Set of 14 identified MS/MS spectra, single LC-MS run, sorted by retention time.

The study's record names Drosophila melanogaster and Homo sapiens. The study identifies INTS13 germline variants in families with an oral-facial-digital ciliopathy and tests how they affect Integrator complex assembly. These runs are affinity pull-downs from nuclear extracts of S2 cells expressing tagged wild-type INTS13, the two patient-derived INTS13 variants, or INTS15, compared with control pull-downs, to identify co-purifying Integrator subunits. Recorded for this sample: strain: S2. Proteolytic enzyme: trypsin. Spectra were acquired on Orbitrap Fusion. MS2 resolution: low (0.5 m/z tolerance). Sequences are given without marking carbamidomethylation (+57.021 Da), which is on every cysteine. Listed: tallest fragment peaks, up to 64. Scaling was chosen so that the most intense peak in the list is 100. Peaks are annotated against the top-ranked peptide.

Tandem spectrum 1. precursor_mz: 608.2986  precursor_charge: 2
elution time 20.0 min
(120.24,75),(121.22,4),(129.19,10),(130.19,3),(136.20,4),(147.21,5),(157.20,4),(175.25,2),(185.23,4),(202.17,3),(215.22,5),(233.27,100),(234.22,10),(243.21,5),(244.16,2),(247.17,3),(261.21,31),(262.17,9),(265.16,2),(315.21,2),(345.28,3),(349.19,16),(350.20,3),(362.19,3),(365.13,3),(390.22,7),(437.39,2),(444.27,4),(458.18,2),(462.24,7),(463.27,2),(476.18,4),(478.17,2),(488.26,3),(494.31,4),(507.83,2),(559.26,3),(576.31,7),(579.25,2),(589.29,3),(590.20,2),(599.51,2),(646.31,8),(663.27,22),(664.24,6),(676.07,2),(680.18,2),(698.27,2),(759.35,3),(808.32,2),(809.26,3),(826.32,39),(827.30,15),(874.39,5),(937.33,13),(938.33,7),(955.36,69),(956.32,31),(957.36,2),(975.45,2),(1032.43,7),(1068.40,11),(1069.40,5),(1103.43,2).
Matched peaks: 129.19 = y1-H2O, 136.20 = immonium Y, 147.21 = y1, 233.27 = a2, 243.21 = b2-H2O, 261.21 = b2, 349.19 = y3, 350.20 = y3 iso1, 362.19 = a3, 390.22 = b3, 444.27 = y4-H2O, 462.24 = y4, 463.27 = y4 iso1, 559.26 = y5-NH3, 576.31 = y5, 646.31 = y6-NH3, 663.27 = y6, 664.24 = y6 iso1, 808.32 = y7-H2O, 826.32 = y7, 827.30 = y7 iso1, 937.33 = b8-NH3 or y8-H2O, 955.36 = y8, 956.32 = y8 iso1, 1068.40 = y9
Best match: FLEYSNLSDK (confidence 99%)
Chemical formula: C55H82N12O19
Calculated mass: 1214.5819 Da
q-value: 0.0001

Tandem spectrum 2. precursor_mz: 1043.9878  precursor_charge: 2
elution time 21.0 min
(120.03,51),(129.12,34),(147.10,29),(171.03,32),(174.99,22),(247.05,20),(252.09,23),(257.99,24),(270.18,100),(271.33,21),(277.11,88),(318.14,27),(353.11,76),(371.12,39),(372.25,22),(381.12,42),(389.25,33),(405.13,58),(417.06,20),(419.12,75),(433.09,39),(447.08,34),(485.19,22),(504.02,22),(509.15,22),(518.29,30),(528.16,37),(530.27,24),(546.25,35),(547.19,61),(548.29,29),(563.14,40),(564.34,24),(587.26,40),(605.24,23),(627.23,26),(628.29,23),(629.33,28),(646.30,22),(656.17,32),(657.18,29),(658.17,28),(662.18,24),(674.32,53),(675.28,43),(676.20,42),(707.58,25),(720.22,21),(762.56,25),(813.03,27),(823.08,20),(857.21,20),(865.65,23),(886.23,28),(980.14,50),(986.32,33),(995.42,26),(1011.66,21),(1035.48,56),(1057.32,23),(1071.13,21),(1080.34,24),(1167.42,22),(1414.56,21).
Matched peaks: 129.12 = y1-H2O, 147.10 = y1, 171.03 = a2, 252.09 = b3-H2O, 270.18 = b3, 353.11 = b4-H2O, 371.12 = b4, 530.27 = y5-NH3, 547.19 = y5, 548.29 = y5 iso1, 587.26 = b6-H2O, 605.24 = b6, 662.18 = y6, 720.22 = b7, 1167.42 = y11
Best match: TPATYADAETTSTDDSSILK (confidence 90%)
Chemical formula: C87H139N21O38
Calculated mass: 2085.9590 Da
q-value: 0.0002

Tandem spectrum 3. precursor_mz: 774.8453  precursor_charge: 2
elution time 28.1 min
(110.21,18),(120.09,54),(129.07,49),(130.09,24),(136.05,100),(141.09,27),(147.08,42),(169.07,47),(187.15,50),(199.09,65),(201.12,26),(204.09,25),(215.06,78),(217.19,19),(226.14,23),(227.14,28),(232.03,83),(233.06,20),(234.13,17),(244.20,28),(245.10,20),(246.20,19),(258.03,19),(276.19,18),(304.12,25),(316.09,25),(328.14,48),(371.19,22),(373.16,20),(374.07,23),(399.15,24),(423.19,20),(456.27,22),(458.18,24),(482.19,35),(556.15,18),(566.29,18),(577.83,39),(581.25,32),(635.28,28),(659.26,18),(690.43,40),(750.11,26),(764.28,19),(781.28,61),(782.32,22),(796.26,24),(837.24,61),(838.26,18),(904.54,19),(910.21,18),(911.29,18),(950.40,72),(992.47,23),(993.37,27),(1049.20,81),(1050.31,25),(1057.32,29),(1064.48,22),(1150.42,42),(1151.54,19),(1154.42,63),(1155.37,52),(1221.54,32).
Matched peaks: 120.09 = immonium F, 129.07 = y1-H2O, 136.05 = immonium Y, 147.08 = y1, 204.09 = a2, 232.03 = b2, 556.15 = y4, 577.83 = y9^2, 659.26 = y10^2, 750.11 = b6-H2O, 764.28 = y6-NH3, 781.28 = y6, 782.32 = y6 iso1, 910.21 = y7, 993.37 = b8, 1057.32 = y8, 1154.42 = y9, 1155.37 = y9 iso1
Best match: ACYPFEPQFFDK (confidence 99%)
Chemical formula: C74H97N15O20S
Calculated mass: 1547.6755 Da
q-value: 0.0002

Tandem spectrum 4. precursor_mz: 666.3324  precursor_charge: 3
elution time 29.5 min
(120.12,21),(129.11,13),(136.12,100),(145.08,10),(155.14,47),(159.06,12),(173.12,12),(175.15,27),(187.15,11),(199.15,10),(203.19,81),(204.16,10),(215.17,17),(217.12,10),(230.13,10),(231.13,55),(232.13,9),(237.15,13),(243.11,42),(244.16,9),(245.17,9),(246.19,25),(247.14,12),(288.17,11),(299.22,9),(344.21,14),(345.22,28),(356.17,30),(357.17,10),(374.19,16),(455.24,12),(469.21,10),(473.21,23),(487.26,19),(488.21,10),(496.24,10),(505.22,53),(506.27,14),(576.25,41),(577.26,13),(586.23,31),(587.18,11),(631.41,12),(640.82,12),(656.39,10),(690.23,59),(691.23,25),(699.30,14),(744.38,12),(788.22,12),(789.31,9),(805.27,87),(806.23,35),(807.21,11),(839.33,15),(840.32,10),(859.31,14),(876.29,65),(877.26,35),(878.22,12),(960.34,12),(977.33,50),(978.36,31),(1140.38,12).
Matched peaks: 136.12 = immonium Y, 175.15 = y1, 203.19 = a2, 231.13 = b2, 246.19 = y2, 344.21 = b3, 345.22 = y3, 455.24 = b4-H2O, 473.21 = b4, 487.26 = y4-H2O, 505.22 = y4, 506.27 = y4 iso1, 576.25 = y5, 577.26 = y5 iso1, 586.23 = b5, 587.18 = b5 iso1, 690.23 = y6, 691.23 = y6 iso1, 699.30 = b6, 788.22 = y7-NH3, 805.27 = y7, 806.23 = y7 iso1, 859.31 = y8-NH3, 876.29 = y8, 877.26 = y8 iso1, 977.33 = y9, 978.36 = y9 iso1, 1140.38 = y10
Best match: VMIELLGTYTADNACVAR (confidence 99%)
Chemical formula: C85H141N23O28S2
Calculated mass: 1995.9758 Da
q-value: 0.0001

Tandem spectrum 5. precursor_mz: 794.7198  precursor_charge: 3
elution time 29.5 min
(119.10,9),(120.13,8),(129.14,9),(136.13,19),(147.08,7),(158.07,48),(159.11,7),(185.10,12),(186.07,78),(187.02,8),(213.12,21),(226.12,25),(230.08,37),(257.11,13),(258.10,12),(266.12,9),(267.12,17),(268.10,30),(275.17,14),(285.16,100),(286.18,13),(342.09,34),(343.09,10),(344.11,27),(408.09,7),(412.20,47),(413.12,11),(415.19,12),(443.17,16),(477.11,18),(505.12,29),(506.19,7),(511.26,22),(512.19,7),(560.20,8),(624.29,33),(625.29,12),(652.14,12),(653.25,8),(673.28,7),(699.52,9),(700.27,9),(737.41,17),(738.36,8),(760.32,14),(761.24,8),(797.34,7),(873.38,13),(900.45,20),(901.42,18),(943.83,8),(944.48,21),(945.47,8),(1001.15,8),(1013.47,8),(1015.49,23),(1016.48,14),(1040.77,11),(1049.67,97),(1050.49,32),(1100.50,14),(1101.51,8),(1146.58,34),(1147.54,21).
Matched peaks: 136.13 = immonium Y, 147.08 = y1, 158.07 = a2, 186.07 = b2, 257.11 = a3 or y2-H2O, 267.12 = b3-H2O, 268.10 = b3-NH3, 275.17 = y2, 285.16 = b3, 412.20 = y3, 413.12 = y3 iso1, 511.26 = y4, 512.19 = y4 iso1, 624.29 = y5, 625.29 = y5 iso1, 700.27 = y17^3, 737.41 = y6, 738.36 = y6 iso1, 797.34 = y13^2, 900.45 = y7, 943.83 = y15^2, 1001.15 = y16^2, 1013.47 = y8, 1049.67 = y17^2, 1100.50 = y9, 1101.51 = y9 iso1
Best match: NAVPDEYFCGESLYLLVHQK (confidence 99%)
Chemical formula: C108H160N26O33S
Calculated mass: 2381.1362 Da
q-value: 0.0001

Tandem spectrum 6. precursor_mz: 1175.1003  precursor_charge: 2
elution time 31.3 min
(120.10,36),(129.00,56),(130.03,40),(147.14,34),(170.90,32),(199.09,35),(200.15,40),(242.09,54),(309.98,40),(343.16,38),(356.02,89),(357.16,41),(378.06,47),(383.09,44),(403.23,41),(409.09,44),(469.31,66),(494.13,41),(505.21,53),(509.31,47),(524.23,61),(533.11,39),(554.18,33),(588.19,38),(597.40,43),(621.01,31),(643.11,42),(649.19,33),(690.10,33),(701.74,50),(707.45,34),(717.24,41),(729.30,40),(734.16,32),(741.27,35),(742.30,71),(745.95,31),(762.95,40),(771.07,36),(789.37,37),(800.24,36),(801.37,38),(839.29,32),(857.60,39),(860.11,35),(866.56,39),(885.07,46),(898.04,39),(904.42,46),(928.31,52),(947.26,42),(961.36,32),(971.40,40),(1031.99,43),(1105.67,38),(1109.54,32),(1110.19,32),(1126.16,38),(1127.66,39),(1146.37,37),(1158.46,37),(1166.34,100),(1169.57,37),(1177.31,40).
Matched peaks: 120.10 = immonium F, 129.00 = y1-H2O, 147.14 = y1, 200.15 = a2, 309.98 = y2, 356.02 = b3, 409.09 = y3, 469.31 = b4, 524.23 = y4, 597.40 = b5, 734.16 = b6, 800.24 = y6, 947.26 = y7, 961.36 = b8, 1146.37 = y9, 1166.34 = precursor-H2O^2
Best match: NLQLQHLNIEAQFFEDVYK (confidence 99%)
Chemical formula: C108H161N27O32
Calculated mass: 2348.1801 Da
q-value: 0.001

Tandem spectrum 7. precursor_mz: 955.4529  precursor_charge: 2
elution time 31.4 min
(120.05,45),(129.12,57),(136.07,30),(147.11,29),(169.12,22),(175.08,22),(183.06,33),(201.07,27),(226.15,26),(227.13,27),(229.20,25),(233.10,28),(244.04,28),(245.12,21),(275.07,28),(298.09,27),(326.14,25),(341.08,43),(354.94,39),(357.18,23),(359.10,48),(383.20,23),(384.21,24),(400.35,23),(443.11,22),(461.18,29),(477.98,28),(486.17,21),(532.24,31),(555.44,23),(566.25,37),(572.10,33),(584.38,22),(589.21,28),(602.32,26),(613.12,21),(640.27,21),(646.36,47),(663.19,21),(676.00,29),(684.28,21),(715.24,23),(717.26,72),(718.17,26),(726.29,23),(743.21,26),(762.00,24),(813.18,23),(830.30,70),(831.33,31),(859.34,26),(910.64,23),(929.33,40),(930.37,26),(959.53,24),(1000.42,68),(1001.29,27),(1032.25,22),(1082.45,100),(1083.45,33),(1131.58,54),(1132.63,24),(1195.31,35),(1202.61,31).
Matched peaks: 120.05 = immonium F, 129.12 = y1-H2O, 147.11 = y1, 227.13 = b2-H2O, 275.07 = y3, 341.08 = b3-H2O, 359.10 = b3, 443.11 = y5-H2O, 461.18 = y5, 532.24 = y6, 566.25 = y12^2, 589.21 = b5-H2O, 646.36 = y7, 717.26 = y8, 718.17 = y8 iso1, 830.30 = y9, 831.33 = y9 iso1, 929.33 = y10, 930.37 = y10 iso1, 1000.42 = y11, 1001.29 = y11 iso1, 1131.58 = y12, 1132.63 = y12 iso1, 1202.61 = y13
Best match: EDNFTTAMAVLANAGEAGK (confidence 99%)
Chemical formula: C80H128N22O30S
Calculated mass: 1908.8887 Da
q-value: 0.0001

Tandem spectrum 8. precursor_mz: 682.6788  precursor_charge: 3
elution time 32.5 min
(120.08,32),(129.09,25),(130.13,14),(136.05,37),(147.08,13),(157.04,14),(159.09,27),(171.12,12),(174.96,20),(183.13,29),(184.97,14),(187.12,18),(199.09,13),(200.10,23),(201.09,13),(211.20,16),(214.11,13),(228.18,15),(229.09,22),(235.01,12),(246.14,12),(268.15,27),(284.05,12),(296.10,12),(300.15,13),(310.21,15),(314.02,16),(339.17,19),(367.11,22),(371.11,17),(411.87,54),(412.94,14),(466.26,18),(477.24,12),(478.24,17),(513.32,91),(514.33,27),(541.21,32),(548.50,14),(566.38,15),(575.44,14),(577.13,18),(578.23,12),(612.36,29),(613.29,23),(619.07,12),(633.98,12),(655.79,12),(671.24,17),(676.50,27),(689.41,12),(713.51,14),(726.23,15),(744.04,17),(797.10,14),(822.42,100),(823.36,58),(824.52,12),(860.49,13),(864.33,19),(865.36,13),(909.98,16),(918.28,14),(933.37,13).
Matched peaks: 120.08 = immonium F, 129.09 = y1-H2O, 147.08 = y1, 174.96 = a2, 184.97 = b2-H2O, 228.18 = y2-H2O, 229.09 = y2-NH3, 246.14 = y2, 314.02 = b3-H2O, 371.11 = b4-H2O, 411.87 = y8^2, 513.32 = y5, 514.33 = y5 iso1, 612.36 = y6, 797.10 = b7, 822.42 = y8, 823.36 = y8 iso1
Best match: DSEGCTFLDAQPLVPAVVK (confidence 90%)
Chemical formula: C90H144N22O30S
Calculated mass: 2045.0139 Da
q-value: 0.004

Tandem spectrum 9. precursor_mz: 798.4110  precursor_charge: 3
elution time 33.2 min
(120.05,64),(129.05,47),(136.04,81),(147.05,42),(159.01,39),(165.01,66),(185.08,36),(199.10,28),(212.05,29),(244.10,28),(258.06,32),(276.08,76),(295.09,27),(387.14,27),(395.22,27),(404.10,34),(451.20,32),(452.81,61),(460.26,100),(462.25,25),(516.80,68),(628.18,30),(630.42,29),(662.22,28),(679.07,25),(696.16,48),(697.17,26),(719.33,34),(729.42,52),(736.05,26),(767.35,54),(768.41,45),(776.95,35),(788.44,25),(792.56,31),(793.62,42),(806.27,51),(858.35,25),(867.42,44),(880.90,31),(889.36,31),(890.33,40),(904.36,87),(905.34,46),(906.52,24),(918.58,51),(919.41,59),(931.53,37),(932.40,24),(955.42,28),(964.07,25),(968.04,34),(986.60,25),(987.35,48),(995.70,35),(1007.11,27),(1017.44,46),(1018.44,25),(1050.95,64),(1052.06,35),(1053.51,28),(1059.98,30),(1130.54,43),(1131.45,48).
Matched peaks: 120.05 = immonium F, 147.05 = y1, 276.08 = b2 or y2-H2O, 395.22 = y3, 404.10 = b3, 452.81 = y8^2 or y12^3, 462.25 = b7^2, 679.07 = y12^2, 696.16 = y6, 697.17 = y6 iso1, 736.05 = y13^2, 767.35 = y7, 792.56 = precursor-H2O^3, 793.62 = y14^2, 858.35 = y15-NH3^2 or y15-H2O^2, 867.42 = y15^2, 904.36 = y8, 905.34 = y8 iso1, 931.53 = y16^2, 986.60 = y17-H2O^2, 995.70 = y17^2, 1017.44 = y9, 1018.44 = y9 iso1, 1059.98 = y18^2, 1130.54 = y10
Best match: M[Oxidation]QQQEFDNLIILHAISTTFK (confidence 99%)
Chemical formula: C107H169N27O33S
Calculated mass: 2392.2097 Da
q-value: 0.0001

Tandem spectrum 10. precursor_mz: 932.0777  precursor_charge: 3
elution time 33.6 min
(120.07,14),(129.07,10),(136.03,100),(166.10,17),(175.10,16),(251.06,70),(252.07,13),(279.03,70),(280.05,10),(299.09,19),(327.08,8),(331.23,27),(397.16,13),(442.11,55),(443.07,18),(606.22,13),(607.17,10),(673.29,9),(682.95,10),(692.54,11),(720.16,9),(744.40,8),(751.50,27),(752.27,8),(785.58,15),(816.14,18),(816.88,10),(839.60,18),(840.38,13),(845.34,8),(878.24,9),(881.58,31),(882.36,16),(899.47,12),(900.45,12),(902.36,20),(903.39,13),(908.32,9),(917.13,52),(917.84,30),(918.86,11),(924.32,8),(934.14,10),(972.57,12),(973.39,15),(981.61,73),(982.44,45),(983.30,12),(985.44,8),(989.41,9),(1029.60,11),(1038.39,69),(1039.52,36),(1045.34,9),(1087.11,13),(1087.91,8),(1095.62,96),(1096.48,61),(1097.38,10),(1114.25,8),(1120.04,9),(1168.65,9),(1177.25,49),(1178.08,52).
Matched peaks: 120.07 = immonium F, 136.03 = immonium Y, 166.10 = y2^2, 175.10 = y1, 251.06 = a2, 279.03 = b2, 331.23 = y2, 442.11 = b3, 443.07 = b3 iso1, 606.22 = y4, 682.95 = y11^2, 692.54 = y17^3, 720.16 = b5, 751.50 = y12^2, 816.14 = y13^2, 839.60 = y20^3, 881.58 = y14^2, 917.13 = y15^2, 972.57 = y16-H2O^2, 981.61 = y16^2, 1038.39 = y17^2, 1095.62 = y18^2, 1177.25 = y19^2
Best match: DYYYDIEAMEHLQAFIADCDRR (confidence 99%)
Chemical formula: C122H176N32O40S2
Calculated mass: 2793.2163 Da
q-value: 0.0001

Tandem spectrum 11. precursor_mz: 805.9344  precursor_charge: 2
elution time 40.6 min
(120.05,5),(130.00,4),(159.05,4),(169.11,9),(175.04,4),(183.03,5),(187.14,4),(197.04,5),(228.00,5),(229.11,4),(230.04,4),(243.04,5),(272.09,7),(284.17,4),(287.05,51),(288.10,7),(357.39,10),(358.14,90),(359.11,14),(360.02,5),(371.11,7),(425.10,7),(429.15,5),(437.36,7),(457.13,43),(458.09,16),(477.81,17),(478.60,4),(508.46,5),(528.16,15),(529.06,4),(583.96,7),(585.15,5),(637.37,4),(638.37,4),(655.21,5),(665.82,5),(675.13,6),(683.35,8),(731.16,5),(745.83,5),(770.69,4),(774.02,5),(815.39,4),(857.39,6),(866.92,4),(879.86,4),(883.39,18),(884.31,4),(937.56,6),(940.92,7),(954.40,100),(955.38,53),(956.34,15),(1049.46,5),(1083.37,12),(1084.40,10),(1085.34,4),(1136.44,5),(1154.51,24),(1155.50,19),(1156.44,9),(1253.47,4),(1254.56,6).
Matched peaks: 120.05 = immonium F, 175.04 = y1, 272.09 = y2, 287.05 = b2, 358.14 = b3, 359.11 = b3 iso1, 371.11 = y3, 457.13 = b4, 458.09 = b4 iso1, 477.81 = y8^2, 528.16 = b5, 529.06 = b5 iso1, 857.39 = y7, 954.40 = y8, 955.38 = y8 iso1, 1083.37 = y9, 1084.40 = y9 iso1, 1136.44 = y10-H2O, 1154.51 = y10, 1155.50 = y10 iso1
Best match: [Acetyl]-MIAVAEPPLEFVPR (confidence 99%)
Chemical formula: C75H119N17O20S
Calculated mass: 1609.8538 Da
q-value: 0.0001

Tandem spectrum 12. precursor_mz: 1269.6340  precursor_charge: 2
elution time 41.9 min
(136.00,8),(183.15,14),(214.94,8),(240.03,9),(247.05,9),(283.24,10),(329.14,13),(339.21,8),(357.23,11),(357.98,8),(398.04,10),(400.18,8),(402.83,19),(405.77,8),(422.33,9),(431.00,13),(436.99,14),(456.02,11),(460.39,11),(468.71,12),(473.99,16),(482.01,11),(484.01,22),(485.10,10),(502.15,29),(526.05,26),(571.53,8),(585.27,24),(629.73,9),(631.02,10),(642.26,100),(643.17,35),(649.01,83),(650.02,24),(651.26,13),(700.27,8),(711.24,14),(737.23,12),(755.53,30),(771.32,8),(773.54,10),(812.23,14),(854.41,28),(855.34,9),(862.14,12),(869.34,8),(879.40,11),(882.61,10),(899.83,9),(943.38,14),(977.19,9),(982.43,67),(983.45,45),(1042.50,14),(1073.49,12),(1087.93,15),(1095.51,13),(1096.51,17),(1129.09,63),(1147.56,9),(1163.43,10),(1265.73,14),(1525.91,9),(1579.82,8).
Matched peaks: 136.00 = immonium Y, 357.98 = y3-NH3, 585.27 = y5, 642.26 = y6, 643.17 = y6 iso1, 755.53 = y7, 854.41 = y8, 855.34 = y8 iso1, 982.43 = y10, 983.45 = y10 iso1, 1095.51 = y11, 1265.73 = y13
Best match: CDGSVM[Oxidation]YSQGATGLIGAVLGPIEVK (confidence 90%)
Chemical formula: C109H180N28O37S2
Calculated mass: 2537.2506 Da
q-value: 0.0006

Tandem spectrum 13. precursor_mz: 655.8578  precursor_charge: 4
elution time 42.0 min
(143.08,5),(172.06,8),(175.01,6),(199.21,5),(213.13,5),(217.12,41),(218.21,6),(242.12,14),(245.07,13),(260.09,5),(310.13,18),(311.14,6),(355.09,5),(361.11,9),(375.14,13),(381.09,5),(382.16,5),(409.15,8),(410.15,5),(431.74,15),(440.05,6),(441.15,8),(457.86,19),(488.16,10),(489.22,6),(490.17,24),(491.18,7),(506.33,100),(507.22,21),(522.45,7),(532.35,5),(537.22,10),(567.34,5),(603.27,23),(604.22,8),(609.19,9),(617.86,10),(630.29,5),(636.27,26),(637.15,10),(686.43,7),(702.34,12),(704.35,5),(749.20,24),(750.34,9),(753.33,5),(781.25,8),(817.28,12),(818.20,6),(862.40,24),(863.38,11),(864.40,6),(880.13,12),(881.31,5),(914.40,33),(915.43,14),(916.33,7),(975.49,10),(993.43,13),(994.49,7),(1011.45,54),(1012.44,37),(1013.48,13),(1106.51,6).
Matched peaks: 175.01 = y1, 217.12 = a2, 245.07 = b2, 361.11 = y3, 409.15 = y7^2, 457.86 = y8^2, 490.17 = y4, 491.18 = y4 iso1, 506.33 = y9^2, 603.27 = y5, 604.22 = y5 iso1, 702.34 = y6, 753.33 = a7, 781.25 = b7, 817.28 = y7, 818.20 = y7 iso1, 914.40 = y8, 915.43 = y8 iso1, 975.49 = b9-H2O or y18-H2O^2, 993.43 = b9, 1011.45 = y9, 1012.44 = y9 iso1, 1106.51 = b10
Best match: MLPPDVQVILLSATMPPDVLEVSR (confidence 99%)
Chemical formula: C117H198N28O35S2
Calculated mass: 2619.4016 Da
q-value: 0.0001

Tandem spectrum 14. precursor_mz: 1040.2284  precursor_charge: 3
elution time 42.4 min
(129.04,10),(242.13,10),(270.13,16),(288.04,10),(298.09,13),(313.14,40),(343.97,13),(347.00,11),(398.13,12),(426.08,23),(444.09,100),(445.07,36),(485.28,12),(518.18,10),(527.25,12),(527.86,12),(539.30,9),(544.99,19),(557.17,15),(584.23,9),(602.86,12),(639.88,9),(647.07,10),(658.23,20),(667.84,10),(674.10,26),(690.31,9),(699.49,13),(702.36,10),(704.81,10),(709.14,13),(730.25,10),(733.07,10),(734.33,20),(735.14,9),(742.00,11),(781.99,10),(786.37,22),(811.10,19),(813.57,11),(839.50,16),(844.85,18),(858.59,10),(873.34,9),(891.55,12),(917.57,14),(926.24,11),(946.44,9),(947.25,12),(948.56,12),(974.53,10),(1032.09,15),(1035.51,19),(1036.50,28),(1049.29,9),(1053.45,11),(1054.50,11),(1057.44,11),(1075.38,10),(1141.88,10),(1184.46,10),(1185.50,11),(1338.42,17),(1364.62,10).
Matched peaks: 129.04 = y1-H2O, 242.13 = b2, 313.14 = b3, 347.00 = y3, 398.13 = a4, 426.08 = b4 or y4-H2O, 444.09 = y4, 445.07 = y4 iso1, 527.25 = y5-H2O or b10^2, 539.30 = b5, 544.99 = y5, 658.23 = y6, 839.50 = b8, 873.34 = y8-NH3, 947.25 = y9, 1035.51 = b10-H2O, 1036.50 = b10-NH3, 1053.45 = b10, 1057.44 = y10-H2O, 1075.38 = y10, 1184.46 = b11, 1364.62 = y13
Best match: LQAILTQATIMIVSVTASTTQGTMLTPAEK (confidence 90%)
Chemical formula: C135H236N34O45S2
Calculated mass: 3117.6665 Da
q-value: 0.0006